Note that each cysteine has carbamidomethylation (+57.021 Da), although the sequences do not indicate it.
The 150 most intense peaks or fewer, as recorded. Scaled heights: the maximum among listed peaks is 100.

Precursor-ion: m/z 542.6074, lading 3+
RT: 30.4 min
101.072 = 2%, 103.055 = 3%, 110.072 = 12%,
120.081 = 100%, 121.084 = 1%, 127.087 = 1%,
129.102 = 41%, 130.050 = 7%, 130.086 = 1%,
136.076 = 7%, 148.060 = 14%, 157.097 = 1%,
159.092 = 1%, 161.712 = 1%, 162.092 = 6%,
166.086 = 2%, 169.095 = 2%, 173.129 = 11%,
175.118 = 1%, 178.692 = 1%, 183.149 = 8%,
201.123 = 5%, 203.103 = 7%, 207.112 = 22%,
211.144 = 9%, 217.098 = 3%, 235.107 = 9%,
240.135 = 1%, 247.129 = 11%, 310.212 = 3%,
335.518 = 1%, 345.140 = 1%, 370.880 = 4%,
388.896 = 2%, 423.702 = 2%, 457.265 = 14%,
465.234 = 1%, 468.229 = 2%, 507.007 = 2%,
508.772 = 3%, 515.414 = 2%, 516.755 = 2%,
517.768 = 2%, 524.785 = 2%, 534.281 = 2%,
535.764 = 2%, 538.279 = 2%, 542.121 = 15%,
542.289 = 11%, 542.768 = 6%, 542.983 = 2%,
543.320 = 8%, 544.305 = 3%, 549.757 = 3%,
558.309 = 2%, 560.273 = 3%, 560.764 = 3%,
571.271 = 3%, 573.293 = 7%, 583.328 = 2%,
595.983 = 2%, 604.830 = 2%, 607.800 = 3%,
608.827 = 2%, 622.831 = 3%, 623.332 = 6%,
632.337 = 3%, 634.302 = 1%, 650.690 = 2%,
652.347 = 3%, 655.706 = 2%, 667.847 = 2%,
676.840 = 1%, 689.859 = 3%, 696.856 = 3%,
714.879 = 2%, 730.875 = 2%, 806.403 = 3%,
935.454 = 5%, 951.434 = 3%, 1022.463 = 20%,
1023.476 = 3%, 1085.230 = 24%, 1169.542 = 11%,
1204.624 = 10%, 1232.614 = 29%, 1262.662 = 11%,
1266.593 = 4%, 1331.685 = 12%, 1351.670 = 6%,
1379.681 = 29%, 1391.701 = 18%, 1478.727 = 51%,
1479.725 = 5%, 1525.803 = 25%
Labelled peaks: 148.060: y1, 247.129: y2, 457.265: y4, 1262.662: y12, 1391.701: y13, 235.107: b2, 549.757: b10++, 1169.542: b11, 1266.593: b12, 1379.681: b13, 130.050: y1-H2O, 622.831: y12-H2O++, 217.098: b2-H2O, 730.875: b14-H2O++, 207.112: a2, 169.095: int(AP), 183.149: int(PL-CO), 211.144: int(PL), 310.212: int(PLV), 345.140: int(SEGA), 101.072: imm Q, 110.072: imm H, 120.081: imm F, 121.084: imm F iso1
Peptide: FSEGAQANRHAPLVE
Reliability: secure
Mods: none | Calculated monoisotopic mass: 1624.7958 Da | Share of listed intensity explained: 42% | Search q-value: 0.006 | Protein's organism: Mus musculus | Neutral mass: 1624.800 Da | Order not fixed by the main ion series: F1-S2, G4-H10

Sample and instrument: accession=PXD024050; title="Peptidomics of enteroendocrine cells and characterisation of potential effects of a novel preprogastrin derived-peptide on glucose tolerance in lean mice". Organism of origin: Mus musculus. Protease: none. Measured on Q Exactive.